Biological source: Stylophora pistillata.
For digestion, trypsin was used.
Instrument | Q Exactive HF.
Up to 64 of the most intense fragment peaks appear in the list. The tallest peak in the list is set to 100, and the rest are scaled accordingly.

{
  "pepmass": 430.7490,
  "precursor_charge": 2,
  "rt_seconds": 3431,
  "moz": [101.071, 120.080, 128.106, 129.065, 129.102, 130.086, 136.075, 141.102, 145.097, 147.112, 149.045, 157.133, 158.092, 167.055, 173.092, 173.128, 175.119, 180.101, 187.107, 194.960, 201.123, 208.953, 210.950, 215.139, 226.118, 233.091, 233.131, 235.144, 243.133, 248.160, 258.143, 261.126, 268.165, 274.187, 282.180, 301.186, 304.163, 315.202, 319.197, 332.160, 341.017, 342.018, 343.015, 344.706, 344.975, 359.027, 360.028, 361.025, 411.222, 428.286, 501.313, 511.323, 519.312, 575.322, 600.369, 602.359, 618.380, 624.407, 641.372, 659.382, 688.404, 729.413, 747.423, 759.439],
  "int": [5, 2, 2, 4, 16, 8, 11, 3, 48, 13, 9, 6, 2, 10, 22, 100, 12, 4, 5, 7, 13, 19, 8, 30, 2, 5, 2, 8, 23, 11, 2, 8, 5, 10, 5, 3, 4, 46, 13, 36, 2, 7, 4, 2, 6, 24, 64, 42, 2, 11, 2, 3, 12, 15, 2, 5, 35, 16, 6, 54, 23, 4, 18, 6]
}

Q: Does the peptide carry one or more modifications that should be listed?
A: The answer is yes: oxidation on M4.

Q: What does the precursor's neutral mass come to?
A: 859.483 Da, found by subtracting 1.00728 from the m/z and multiplying the difference by 2.

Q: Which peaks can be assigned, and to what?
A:
- y_1-H2O, 129.10
- y_1-NH3, 130.09
- a_2, 145.10
- y_1, 147.11
- b_2, 173.09
- y_2-NH3, 201.12
- b_3-H2O, 268.17
- internal IPA, 282.18
- y_3, 315.20
- y_6²⁺, 344.71
- y_4, 428.29
- y_5-CH4SO, 511.32
- y_5, 575.32
- y_6-CH4SO, 624.41
- y_6, 688.40
- y_7, 759.44

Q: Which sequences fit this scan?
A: TALM[Oxidation]IPAK, probability 0.99

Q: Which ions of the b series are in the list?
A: b2.